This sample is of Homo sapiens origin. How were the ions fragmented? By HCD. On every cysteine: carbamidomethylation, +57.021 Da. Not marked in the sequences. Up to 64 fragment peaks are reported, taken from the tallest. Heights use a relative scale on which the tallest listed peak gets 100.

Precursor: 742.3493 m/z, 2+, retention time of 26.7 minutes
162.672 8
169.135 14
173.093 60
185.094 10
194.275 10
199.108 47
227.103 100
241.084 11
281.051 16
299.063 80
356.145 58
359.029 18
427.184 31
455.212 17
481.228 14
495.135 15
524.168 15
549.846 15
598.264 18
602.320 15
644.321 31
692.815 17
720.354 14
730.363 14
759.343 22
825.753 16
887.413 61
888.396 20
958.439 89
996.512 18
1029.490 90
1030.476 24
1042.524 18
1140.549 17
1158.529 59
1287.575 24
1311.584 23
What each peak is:
y2 173.093
y6 644.321
y7 759.343
y8 887.413
y9 958.439
y10 1029.490
y11 1158.529
y12 1287.575
y13 2+ 692.815
b4 455.212
b12 1311.584
a2 169.135
int SP 185.094
int PE-CO 199.108
int PE 227.103
int PEE 356.145
int PEEA 427.184
Call: VPEEAAQDRPMSPG, confident, 99%
PTMs: none | Molecular formula: C61H98N18O23S | Precursor error: +4.5 ppm | Protein match: Probable splicing factor YJU2B (YJU2B, P13994) | Protein positions: 321-334 | Order taken from the database: R9-S12, P13-G14